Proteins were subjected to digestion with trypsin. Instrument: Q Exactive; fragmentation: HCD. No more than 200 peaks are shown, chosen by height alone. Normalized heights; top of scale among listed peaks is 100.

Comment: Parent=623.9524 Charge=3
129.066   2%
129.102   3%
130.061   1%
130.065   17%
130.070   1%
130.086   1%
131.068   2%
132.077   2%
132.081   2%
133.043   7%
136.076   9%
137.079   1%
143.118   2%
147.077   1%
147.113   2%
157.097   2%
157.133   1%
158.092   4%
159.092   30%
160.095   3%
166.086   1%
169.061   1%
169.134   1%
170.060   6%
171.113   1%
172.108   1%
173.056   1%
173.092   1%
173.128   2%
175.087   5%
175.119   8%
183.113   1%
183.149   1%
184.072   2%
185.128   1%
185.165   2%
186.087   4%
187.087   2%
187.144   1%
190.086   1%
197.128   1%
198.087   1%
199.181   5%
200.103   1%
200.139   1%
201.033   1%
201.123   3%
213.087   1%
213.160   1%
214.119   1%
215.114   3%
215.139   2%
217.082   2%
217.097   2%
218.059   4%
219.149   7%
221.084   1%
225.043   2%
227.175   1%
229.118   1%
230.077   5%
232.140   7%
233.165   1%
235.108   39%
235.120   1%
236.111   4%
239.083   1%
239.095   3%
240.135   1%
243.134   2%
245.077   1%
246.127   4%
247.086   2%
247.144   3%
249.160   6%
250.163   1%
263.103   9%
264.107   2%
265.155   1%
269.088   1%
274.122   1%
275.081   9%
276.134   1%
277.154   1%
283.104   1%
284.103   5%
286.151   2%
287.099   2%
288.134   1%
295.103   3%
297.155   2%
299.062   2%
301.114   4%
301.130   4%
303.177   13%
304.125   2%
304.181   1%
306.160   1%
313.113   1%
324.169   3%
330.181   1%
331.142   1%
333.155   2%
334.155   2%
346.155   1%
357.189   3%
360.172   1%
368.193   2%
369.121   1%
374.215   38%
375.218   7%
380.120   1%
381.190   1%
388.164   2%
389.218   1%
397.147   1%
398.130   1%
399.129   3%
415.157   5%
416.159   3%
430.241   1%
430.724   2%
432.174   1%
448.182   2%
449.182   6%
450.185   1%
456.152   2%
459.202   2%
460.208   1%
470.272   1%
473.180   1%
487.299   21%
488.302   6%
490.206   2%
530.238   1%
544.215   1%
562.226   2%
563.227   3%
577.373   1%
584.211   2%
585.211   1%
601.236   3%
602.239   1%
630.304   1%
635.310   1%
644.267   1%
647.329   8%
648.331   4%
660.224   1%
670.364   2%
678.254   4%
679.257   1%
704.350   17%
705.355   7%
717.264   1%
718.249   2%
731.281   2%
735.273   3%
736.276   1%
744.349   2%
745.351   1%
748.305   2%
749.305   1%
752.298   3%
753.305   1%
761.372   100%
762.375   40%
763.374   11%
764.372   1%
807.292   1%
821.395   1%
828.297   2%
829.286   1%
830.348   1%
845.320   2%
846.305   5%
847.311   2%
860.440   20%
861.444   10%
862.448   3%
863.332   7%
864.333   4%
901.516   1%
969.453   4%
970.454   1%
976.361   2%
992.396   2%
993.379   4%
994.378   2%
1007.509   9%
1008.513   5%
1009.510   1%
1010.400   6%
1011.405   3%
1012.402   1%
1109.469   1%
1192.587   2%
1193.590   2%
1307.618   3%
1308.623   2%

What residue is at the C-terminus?
The residue is arginine (R).

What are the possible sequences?
DFWNDGQFVGGC(cam)IAAGR 0.99

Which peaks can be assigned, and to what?
* 129.066 = int AG
* 129.102 = int VG-CO
* 133.043 = immonium C(cam)
* 157.097 = int VG
* 157.133 = int IA-CO
* 158.092 = y1-NH3
* 159.092 = immonium W
* 160.095 = immonium W 13C
* 173.056 = int DG
* 175.119 = y1
* 185.128 = int IA
* 186.087 = int GQ
* 200.103 = int AAG
* 214.119 = int VGG
* 215.114 = y2-NH3
* 218.059 = int GC(cam)
* 219.149 = int FV-CO
* 230.077 = int ND
* 232.140 = y2
* 235.108 = a2
* 236.111 = a2 13C
* 246.127 = int C(cam)I-CO
* 247.144 = int FV
* 263.103 = b2
* 264.107 = b2 13C
* 274.122 = int C(cam)I
* 275.081 = int GGC(cam)
* 276.134 = int QF
* 286.151 = y3-NH3
* 287.099 = int NDG
* 301.114 = int DGQ
* 301.130 = int WN
* 303.177 = y3
* 304.181 = y3 13C
* 306.160 = int FW-CO
* 324.169 = y6 2+
* 331.142 = int GC(cam)I
* 333.155 = int GQF
* 334.155 = int FW
* 357.189 = y4-NH3
* 374.215 = y4
* 375.218 = y4 13C
* 381.190 = y8 2+
* 388.164 = int GGC(cam)I
* 415.157 = int NDGQ
* 416.159 = int WND
* 430.724 = y9 2+
* 448.182 = int DGQF
* 449.182 = b3
* 450.185 = b3 13C
* 470.272 = y5-NH3
* 473.180 = int WNDG
* 487.299 = y5
* 488.302 = y5 13C
* 563.227 = b4
* 630.304 = y6-NH3
* 647.329 = y6
* 648.331 = y6 13C
* 678.254 = b5
* 679.257 = b5 13C
* 704.350 = y7
* 705.355 = y7 13C
* 717.264 = b6-H2O
* 718.249 = b6-NH3
* 735.273 = b6
* 736.276 = b6 13C
* 744.349 = y8-NH3
* 745.351 = y8-NH3 13C
* 761.372 = y8
* 762.375 = y8 13C
* 763.374 = y8 13C2
* 764.372 = y8 13C3
* 845.320 = b7-H2O
* 846.305 = b7-NH3
* 847.311 = b7-NH3 13C
* 860.440 = y9
* 861.444 = y9 13C
* 862.448 = y9 13C2
* 863.332 = b7
* 864.333 = b7 13C
* 992.396 = b8-H2O
* 993.379 = b8-NH3
* 994.378 = b8-NH3 13C
* 1007.509 = y10
* 1008.513 = y10 13C
* 1009.510 = y10 13C2
* 1010.400 = b8
* 1011.405 = b8 13C
* 1012.402 = b8 13C2
* 1109.469 = b9
* 1192.587 = y12
* 1193.590 = y12 13C
* 1307.618 = y13
* 1308.623 = y13 13C

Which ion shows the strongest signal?
The peak at m/z 761.372 is the ion y8, which here means the last 8 residues (GGCIAAGR), charge 1+.

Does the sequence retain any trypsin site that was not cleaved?
No.